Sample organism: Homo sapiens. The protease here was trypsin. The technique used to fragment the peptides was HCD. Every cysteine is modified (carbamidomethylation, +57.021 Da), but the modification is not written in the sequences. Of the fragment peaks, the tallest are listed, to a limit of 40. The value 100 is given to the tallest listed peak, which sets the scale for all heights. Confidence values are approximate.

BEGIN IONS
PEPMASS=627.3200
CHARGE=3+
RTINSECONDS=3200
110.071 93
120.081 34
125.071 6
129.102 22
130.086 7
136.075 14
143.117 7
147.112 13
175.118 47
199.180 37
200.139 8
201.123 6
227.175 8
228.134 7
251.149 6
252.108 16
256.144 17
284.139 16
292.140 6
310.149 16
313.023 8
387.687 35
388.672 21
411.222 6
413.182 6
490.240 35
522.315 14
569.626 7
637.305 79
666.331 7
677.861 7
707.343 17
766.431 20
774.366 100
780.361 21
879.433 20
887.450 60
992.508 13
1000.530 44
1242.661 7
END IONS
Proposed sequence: TAHNLENVLIHFWER via the M+1 peak (0.90)
Cleavages seen: 10 of 14; Source protein: E3 ubiquitin-protein ligase listerin (LTN1, O94822); Organism: Homo sapiens; Observed mass: 1878.938 Da (M+1 peak)
Assignments: 774.366: y_5, 110.071: immonium H, 637.305: y_4, 887.450: y_6, 175.118: y_1, 1000.530: y_7, 199.180: internal LI-CO, 387.687: y_5 2+, 490.240: y_3, 120.081: immonium F, 780.361: b_7, 879.433: b_8, 310.149: b_3, 252.108: internal HN, 992.508: b_9, 200.139: internal NL-CO, 227.175: internal LI, 1242.661: b_11, 666.331: b_6, 228.134: internal NL, 569.626: y_13 3+, 292.140: b_3-H2O, 251.149: internal IH